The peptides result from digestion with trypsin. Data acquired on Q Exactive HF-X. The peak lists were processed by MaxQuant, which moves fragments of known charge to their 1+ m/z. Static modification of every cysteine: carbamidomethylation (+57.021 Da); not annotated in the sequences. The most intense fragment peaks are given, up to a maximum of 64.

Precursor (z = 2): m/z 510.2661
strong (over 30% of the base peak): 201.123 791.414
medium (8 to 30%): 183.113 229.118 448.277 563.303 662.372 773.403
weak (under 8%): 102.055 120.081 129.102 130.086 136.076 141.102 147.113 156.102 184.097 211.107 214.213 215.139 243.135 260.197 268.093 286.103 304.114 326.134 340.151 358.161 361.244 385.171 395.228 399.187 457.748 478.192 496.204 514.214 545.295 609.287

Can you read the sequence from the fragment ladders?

The precursor appears at m/z 510.2661 with charge 2+; its neutral mass is 1018.518 Da.

y ladder, starting at 19.018 for water plus a proton, read from the C-terminus:
y1 147.113: +128.095 = K
y2 260.197: +113.084 = L/I
y3 361.244: +101.047 = T
y4 448.277: +87.033 = S
y5 563.303: +115.026 = D
y6 662.372: +99.069 = V
y7 791.414: +129.042 = E
Delta mass, final y ion to intact peptide (MH+): 228.11 = maybe D + L/I, or E + V, or M + P; order not shown

With a proton (1.007) as the starting point, the b ladder from the N-terminus reads:
b2 229.118: +228.111 = maybe D + L/I, or E + V, or M + P; order not shown
b3 358.161: +129.043 = E

From these steps alone: <gap 228.111>EVDSTLK. Each L may be isoleucine.

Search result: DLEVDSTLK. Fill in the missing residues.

228.111 = DL (calculated 228.111)
The whole peptide comes to 1018.518 Da, against 1018.518 measured.

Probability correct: 99%
Fragment assignments: a2 201.123, y7 791.414, y6 662.372, b2 229.118, y5 563.303, y7-H2O 773.403, y4 448.277, y1 147.113, y2 260.197, y1-H2O 129.102, y3 361.244, b3 358.161, b2-H2O 211.107, int DST-H2O 286.103, immonium E 102.055, y1-NH3 130.086, int DST 304.114, int TL 215.139, int LE 243.135, y5-H2O 545.295, b3-H2O 340.151